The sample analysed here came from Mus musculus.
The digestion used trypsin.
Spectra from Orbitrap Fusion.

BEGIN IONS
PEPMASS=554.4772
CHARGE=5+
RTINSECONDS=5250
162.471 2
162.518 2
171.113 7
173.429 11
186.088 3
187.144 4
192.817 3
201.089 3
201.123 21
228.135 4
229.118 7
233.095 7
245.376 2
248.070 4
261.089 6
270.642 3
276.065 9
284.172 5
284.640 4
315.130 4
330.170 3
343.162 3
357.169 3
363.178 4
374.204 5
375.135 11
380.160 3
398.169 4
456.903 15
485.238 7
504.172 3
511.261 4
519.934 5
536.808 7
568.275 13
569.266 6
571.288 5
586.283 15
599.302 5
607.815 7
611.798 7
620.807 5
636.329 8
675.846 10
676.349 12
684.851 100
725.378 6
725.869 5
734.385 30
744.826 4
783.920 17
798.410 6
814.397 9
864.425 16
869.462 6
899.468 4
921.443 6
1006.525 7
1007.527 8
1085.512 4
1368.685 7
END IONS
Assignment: VAEGQTLDLNC(+58.01)VVPGHAHAQVTWHK, near certain
Modifications: carboxymethylation on C11 | Precursor error: -0.1 ppm | Share of listed intensity explained: 79% | Taxon: Mus musculus | Measured neutral mass: 2767.350 Da | Order not shown by the fragments: V1-A2, E3-Q5, L7-D8, H16-A17, A19-W23, H24-K25
Identified fragments: b2 = 171.113 | internal-GQ = 186.088 | internal-AE = 201.089 | internal-VT = 201.123 | internal-LN = 228.135 | internal-LD = 229.118 | internal-C(+58.01)V-CO = 233.095 | internal-NC(+58.01)-CO = 248.070 | internal-C(+58.01)V = 261.089 | internal-NC(+58.01) = 276.065 | y2 = 284.172 | internal-EGQ = 315.130 | internal-DLN = 343.162 | internal-PGHA = 363.178 | internal-NC(+58.01)V = 375.135 | y12+++ = 456.903 | b5 = 485.238 | b6-H2O = 568.275 | b6 = 586.283 | y10-NH3++ = 599.302 | y10++ = 607.815 | y11++ = 636.329 | y12-H2O++ = 675.846 | y12-H2O++ 13C = 676.349 | y12++ = 684.851 | y13-H2O++ = 725.378 | y13-NH3++ = 725.869 | y13++ = 734.385 | y14++ = 783.920 | b8 = 814.397 | y15++ = 864.425 | y7 = 869.462 | y16++ = 921.443 | y8 = 1006.525 | y8 13C = 1007.527 | y12 = 1368.685